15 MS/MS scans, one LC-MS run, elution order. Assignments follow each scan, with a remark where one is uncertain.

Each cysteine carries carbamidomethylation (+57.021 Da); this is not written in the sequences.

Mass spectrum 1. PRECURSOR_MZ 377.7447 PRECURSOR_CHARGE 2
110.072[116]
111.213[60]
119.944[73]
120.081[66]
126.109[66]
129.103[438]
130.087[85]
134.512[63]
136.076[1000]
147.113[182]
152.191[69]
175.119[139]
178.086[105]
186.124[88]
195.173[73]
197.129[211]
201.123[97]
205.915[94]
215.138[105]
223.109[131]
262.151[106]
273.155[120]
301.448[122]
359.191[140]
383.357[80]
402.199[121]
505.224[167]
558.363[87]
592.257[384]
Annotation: nothing assigned
Best hit: no reliable match

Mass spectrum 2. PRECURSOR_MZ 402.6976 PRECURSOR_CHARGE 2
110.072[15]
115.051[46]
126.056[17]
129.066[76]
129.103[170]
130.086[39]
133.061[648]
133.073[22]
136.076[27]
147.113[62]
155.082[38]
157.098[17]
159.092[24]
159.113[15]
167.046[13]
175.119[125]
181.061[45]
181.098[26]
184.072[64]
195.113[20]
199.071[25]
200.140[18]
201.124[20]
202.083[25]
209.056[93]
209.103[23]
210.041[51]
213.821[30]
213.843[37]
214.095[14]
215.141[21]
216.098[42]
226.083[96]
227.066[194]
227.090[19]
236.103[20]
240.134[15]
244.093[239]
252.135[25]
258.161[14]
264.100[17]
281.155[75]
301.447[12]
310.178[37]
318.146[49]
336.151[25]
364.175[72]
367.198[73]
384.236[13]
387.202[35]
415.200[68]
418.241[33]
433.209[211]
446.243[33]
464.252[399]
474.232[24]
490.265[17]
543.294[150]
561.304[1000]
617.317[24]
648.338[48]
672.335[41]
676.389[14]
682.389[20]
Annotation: 147.113 y1 +K; 310.178 y2 +Y; 367.198 y3 +G; 464.252 y4 +P; 561.304 y5 +P; 281.155 y5²⁺; 244.093 b2 +DQ; 129.103 y1-H2O; 130.086 y1-NH3; 446.243 y4-H2O; 672.335 y6-NH3; 226.083 b2-H2O; 227.066 b2-NH3; 216.098 a2; 155.082 internal PG; 195.113 internal PP; 252.135 internal PPG; 318.146 internal PGY; 415.200 internal PPGY; 136.076 imm Y
Best hit: DQPPGYK
Confidence: highly likely, 90%

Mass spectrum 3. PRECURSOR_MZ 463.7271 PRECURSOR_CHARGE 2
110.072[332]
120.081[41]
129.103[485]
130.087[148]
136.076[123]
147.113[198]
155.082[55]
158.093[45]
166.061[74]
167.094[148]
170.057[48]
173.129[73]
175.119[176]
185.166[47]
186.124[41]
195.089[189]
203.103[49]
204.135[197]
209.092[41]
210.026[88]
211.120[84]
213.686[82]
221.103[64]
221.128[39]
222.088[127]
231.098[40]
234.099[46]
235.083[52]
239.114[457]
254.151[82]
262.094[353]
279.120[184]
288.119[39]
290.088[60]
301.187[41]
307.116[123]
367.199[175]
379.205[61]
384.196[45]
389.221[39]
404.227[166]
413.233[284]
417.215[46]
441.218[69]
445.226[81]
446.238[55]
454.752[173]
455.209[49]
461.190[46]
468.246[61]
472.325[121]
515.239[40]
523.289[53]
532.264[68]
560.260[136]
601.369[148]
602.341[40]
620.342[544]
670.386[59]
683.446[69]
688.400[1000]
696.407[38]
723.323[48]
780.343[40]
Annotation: 147.113 y1 +K; 204.135 y2 +G; 367.199 y3 +Y; 468.246 y4 +T; 560.260 b5; 723.323 b6 +Y; 780.343 b7 +G; 129.103 y1-H2O; 130.087 y1-NH3; 186.124 y2-H2O; 532.264 a5; 136.076 imm Y
Best hit: ESELTYGK
Confidence: about even, 50%

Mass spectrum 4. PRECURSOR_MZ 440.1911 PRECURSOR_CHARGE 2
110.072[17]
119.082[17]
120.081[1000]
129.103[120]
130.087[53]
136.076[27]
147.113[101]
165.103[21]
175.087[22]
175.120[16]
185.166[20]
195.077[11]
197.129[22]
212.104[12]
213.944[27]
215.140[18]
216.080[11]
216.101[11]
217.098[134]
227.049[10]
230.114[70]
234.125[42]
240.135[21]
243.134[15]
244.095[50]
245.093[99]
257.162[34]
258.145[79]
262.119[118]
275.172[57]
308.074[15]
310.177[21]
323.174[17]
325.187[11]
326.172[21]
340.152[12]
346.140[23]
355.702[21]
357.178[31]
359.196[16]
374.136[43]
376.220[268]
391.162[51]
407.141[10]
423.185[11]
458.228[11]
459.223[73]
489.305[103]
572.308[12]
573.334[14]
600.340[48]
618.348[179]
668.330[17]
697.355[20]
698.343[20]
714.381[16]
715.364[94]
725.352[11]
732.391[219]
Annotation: nothing assigned
Best hit: no confident match

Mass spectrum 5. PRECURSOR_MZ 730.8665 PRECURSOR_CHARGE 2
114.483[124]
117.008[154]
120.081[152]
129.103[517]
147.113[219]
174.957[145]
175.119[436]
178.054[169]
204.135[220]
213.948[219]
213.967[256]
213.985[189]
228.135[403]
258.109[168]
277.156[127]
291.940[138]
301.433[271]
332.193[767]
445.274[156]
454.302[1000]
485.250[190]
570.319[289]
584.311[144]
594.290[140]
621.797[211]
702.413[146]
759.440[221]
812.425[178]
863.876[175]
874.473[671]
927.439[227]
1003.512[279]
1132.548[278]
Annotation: 175.119 y1 +R; 702.413 y6; 874.473 y8 +GD; 1003.512 y9 +E; 1132.548 y10 +E
Best hit: KAEEEGDDSLLVR
Confidence: highly likely, 90%

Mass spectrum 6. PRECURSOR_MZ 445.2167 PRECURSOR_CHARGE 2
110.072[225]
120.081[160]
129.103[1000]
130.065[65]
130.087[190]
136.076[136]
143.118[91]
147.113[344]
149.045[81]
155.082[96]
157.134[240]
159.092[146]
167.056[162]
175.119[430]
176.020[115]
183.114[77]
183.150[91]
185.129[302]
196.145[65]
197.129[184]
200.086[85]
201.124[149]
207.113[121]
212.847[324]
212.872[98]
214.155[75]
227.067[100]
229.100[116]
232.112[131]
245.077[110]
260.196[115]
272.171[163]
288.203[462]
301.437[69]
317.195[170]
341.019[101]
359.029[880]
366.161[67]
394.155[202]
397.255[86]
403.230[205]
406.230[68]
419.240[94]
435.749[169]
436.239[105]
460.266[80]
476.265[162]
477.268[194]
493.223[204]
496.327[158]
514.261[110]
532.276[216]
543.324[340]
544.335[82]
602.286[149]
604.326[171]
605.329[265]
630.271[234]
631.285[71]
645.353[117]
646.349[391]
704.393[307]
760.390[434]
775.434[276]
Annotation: 175.119 y1 +R; 288.203 y2 +L; 403.230 y3 +D; 532.276 y4 +E; 645.353 y5 +L; 760.390 y6 +D; 245.077 b2 +ED; 514.261 y4-H2O; 227.067 b2-H2O
Best hit: EDLEDLR
Confidence: highly likely, 95%

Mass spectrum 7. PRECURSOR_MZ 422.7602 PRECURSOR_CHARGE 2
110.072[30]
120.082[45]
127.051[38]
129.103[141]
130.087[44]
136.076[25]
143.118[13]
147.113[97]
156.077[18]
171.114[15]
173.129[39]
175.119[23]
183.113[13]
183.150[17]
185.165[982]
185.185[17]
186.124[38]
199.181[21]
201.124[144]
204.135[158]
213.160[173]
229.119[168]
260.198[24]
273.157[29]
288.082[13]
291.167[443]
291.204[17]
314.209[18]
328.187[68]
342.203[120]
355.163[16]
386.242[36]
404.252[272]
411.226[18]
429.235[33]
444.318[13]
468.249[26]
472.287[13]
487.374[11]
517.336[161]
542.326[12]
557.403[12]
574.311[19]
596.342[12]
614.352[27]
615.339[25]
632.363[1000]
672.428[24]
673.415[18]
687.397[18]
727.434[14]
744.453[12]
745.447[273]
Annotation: 147.113 y1 +K; 204.135 y2 +G; 291.167 y3 +S; 404.252 y4 +L; 517.336 y5 +I; 632.363 y6 +D; 745.447 y7 +I; 213.160 b2 +VI; 328.187 b3 +D; 129.103 y1-H2O; 130.087 y1-NH3; 186.124 y2-H2O; 273.157 y3-H2O; 386.242 y4-H2O; 614.352 y6-H2O; 615.339 y6-NH3; 727.434 y7-H2O; 185.165 a2; 173.129 internal LS-CO; 183.113 internal LS-H2O; 201.124 internal LS; 229.119 internal ID; 314.209 internal ILS; 342.203 internal IDI; 429.235 internal DILS
Best hit: VIDILSGK
Confidence: almost certain, 98%

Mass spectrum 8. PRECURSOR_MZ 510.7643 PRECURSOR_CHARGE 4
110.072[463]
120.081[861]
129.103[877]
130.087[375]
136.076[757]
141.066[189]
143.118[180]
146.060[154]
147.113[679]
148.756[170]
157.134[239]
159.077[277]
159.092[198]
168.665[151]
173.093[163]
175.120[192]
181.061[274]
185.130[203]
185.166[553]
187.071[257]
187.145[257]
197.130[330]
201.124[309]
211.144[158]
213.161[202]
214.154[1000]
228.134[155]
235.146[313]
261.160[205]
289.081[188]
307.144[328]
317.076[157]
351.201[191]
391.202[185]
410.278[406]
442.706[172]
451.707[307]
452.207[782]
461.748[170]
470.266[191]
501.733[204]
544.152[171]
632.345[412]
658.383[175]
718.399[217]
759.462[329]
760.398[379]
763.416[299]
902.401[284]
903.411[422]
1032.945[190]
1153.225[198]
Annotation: nothing assigned
Best hit: unassigned

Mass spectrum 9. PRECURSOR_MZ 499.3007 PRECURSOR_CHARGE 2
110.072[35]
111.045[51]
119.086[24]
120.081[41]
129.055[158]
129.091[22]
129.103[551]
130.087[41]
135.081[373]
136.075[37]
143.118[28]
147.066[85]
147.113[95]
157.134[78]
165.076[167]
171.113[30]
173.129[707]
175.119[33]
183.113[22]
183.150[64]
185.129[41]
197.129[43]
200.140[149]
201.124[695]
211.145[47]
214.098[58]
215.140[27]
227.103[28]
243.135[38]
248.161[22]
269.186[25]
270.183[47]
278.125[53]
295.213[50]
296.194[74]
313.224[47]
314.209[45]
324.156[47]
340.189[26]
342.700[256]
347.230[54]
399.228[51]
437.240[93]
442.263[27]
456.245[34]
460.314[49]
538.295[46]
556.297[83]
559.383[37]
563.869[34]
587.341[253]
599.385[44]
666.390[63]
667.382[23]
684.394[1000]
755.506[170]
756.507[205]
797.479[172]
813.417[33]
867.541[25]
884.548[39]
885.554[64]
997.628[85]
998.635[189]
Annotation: 147.113 y1 +K; 248.161 y2 +T; 587.341 y5 +PEI; 684.394 y6 +P; 342.700 y6²⁺; 797.479 y7 +L; 201.124 b2 +SL; 314.209 b3 +L; 129.103 y1-H2O; 130.087 y1-NH3; 666.390 y6-H2O; 183.113 b2-H2O; 173.129 a2; 183.150 internal LP-CO; 197.129 internal IT-H2O; 211.145 internal LP; 215.140 internal IT; 227.103 internal PE; 243.135 internal EI; 324.156 internal PPE; 340.189 internal PEI; 437.240 internal LPPE
Best hit: SLLPPEITK
Confidence: highly likely, 85%

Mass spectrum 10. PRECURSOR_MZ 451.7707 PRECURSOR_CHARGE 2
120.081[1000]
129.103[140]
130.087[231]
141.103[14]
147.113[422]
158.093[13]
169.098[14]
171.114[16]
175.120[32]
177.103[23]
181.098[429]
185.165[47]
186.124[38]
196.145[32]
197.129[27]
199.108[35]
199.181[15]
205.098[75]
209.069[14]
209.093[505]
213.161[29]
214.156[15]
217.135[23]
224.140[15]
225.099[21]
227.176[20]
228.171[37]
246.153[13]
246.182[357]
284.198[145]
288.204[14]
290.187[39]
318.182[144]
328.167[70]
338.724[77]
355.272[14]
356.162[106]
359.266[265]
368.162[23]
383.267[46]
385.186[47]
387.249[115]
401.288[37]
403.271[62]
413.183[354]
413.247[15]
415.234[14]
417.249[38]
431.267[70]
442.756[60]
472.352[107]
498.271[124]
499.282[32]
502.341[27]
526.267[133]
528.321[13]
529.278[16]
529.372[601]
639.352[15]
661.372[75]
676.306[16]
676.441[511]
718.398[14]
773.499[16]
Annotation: 147.113 y1 +K; 246.182 y2 +V; 359.266 y3 +I; 472.352 y4 +L; 529.372 y5 +G; 676.441 y6 +F; 338.724 y6²⁺; 773.499 y7 +P; 387.249 y7²⁺; 129.103 y1-H2O; 130.087 y1-NH3; 228.171 y2-H2O; 209.093 b2-H2O; 356.162 b3-H2O; 413.183 b4-H2O; 526.267 b5-H2O; 639.352 b6-H2O; 199.108 a2; 171.114 internal GL; 177.103 internal FG-CO; 185.165 internal IV-CO; 199.181 internal LI-CO; 205.098 internal FG; 213.161 internal IV; 227.176 internal LI; 284.198 internal GLI; 318.182 internal FGL; 383.267 internal GLIV; 415.234 internal PFGL; 431.267 internal FGLI; 528.321 internal PFGLI; 120.081 imm F
Best hit: EPFGLIVK
Confidence: almost certain, 99%

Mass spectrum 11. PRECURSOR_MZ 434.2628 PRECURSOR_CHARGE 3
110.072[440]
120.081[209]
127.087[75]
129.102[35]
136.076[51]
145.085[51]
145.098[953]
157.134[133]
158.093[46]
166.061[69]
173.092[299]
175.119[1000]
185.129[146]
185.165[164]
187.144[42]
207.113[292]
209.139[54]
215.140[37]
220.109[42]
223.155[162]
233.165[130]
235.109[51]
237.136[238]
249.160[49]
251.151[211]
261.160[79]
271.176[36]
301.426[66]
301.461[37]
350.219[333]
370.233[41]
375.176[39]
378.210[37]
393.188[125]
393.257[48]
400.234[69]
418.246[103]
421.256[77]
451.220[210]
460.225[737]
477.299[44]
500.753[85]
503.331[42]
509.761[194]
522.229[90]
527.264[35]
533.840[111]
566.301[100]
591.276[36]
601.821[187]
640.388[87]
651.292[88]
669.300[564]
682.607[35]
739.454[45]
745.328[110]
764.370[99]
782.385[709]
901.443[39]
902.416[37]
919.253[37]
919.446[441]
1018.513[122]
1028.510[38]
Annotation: 503.331 y4; 640.388 y5 +H; 739.454 y6 +V; 370.233 y6²⁺; 477.299 y8²⁺ +TL; 533.840 y9²⁺ +L; 235.109 b2 +SF; 129.102 y1-H2O; 207.113 a2; 110.072 imm H; 120.081 imm F
Best hit: SFLTLVHSLRK
Confidence: about even, 60%

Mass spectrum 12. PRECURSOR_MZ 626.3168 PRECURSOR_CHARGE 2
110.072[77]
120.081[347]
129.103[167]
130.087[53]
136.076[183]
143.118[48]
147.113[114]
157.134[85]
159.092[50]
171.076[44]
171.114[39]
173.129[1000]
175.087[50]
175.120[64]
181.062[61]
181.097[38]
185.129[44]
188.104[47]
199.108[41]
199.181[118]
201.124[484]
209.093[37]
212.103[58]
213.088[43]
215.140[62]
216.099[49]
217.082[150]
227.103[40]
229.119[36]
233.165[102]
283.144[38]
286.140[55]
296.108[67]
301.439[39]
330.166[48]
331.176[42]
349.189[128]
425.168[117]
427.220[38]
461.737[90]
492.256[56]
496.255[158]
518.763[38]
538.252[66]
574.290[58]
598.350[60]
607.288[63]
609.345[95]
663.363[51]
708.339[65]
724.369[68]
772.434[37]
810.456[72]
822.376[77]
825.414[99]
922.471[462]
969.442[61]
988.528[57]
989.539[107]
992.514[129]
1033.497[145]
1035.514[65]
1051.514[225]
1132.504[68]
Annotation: nothing assigned
Best hit: unknown

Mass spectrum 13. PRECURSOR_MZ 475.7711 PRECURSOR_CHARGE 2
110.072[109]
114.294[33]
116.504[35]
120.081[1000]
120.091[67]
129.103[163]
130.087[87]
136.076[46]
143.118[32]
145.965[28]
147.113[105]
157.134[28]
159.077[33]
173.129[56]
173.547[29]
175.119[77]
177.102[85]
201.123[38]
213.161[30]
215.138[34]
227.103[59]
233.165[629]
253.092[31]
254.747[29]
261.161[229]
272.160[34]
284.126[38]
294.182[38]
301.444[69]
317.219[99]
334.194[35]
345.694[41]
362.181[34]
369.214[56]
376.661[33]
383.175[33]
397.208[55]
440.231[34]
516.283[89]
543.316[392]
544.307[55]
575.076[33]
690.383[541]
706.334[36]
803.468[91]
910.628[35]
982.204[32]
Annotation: 147.113 y1 +K; 317.219 y3 +GI; 543.316 y5 +PE; 272.160 y5²⁺; 690.383 y6 +F; 345.694 y6²⁺; 803.468 y7 +L; 261.161 b2 +FL; 129.103 y1-H2O; 130.087 y1-NH3; 233.165 a2; 227.103 internal PE; 284.126 internal PEG; 397.208 internal PEGI; 120.081 imm F
Best hit: FLFPEGIK
Confidence: more likely than not, 75%

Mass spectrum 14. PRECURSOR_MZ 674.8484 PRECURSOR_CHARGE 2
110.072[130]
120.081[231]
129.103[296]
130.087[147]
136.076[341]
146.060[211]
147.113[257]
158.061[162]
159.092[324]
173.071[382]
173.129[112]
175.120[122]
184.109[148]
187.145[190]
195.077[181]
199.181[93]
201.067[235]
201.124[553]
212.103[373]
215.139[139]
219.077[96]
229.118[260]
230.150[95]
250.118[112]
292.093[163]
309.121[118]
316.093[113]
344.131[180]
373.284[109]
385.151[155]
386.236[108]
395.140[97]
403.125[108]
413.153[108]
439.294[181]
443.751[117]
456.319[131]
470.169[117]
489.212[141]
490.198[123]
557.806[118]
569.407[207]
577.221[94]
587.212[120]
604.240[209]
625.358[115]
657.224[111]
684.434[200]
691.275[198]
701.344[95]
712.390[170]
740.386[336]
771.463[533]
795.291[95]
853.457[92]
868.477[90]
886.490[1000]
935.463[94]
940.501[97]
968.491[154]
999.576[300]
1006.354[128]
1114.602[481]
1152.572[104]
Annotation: 147.113 y1 +K; 935.463 y7; 215.139 b2 +TL; 129.103 y1-H2O; 130.087 y1-NH3; 968.491 b8-H2O; 187.145 a2; 159.092 imm W
Best hit: TLAQWWTVSEK
Confidence: less likely, 35%

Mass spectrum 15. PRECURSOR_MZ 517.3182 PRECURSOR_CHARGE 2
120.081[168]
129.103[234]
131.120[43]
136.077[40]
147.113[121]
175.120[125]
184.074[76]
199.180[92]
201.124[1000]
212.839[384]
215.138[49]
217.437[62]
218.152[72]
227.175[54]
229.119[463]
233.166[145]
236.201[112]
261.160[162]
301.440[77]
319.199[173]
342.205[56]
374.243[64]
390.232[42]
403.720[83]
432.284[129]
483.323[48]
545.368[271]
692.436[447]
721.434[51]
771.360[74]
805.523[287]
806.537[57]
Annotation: 147.113 y1 +K; 218.152 y2 +A; 319.199 y3 +T; 432.284 y4 +L; 545.368 y5 +I; 692.436 y6 +F; 805.523 y7 +L; 229.119 b2 +DL; 342.205 b3 +L; 129.103 y1-H2O; 201.124 a2; 199.180 internal LL-CO; 215.138 internal LT; 227.175 internal LL; 233.166 internal LF-CO; 261.160 internal LF; 374.243 internal LLF; 120.081 imm F
Best hit: DLLFILTAK
Confidence: almost certain, 98%

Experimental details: The sample under study is from Danio rerio. Label-free proteomics of the zebrafish gastrointestinal tract to identify proteins underlying sexual dimorphism in digestion, absorption and drug metabolism. Experimental condition: material: gastrointestinal tract. The proteins were cleaved with trypsin. Peptides were fragmented with HCD and the spectra were recorded on Q Exactive HF.